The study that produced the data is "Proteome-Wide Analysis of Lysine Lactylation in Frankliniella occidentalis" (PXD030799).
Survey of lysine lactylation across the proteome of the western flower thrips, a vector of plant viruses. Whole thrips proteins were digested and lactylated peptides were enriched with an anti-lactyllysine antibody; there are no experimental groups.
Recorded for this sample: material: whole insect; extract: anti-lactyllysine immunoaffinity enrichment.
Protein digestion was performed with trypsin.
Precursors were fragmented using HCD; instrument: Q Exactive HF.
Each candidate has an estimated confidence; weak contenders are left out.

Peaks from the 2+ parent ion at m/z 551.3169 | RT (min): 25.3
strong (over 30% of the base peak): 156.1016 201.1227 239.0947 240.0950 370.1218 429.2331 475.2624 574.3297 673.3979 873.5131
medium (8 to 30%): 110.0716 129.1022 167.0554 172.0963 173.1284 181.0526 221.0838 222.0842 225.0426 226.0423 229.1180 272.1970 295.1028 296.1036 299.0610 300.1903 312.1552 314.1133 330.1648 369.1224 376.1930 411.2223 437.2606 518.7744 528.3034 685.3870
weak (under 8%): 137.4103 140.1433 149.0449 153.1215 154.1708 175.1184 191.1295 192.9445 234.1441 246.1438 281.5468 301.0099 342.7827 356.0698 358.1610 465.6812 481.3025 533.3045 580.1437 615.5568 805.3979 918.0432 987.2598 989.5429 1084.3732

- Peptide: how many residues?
  Peptide length = 9 residues.

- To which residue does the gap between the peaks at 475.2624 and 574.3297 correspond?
  Observed difference: 99.0673. Matching residue: valine (V). Residue mass: 99.0684.

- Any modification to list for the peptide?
  Affirmative: lactylation on K3.

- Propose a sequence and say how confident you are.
  VEK[Lactyl]VVVSNR
Conf.: good, 90%

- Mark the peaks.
  - 175.1184: y(1)
- 201.1227: a(2)
- 229.1180: b(2)
- 272.1970: int. K[Lactyl]V-28
- 300.1903: int. K[Lactyl]V
- 312.1552: int. EK[Lactyl]-18
- 330.1648: int. EK[Lactyl]
- 376.1930: y(3)
- 411.2223: b(3)-18
- 429.2331: b(3)
- 437.2606: y(7)^2
- 475.2624: y(4)
- 528.3034: b(4)
- 574.3297: y(5)
- 673.3979: y(6)
- 873.5131: y(7)

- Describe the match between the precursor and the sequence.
  The expected m/z is 551.3168, making the error +0.2 ppm.

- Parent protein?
  Heat shock protein 83 (I6YMY2, Frankliniella occidentalis), residues 573 to 581; number of other genes with the same peptide: 1.

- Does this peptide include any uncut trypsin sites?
  There are none.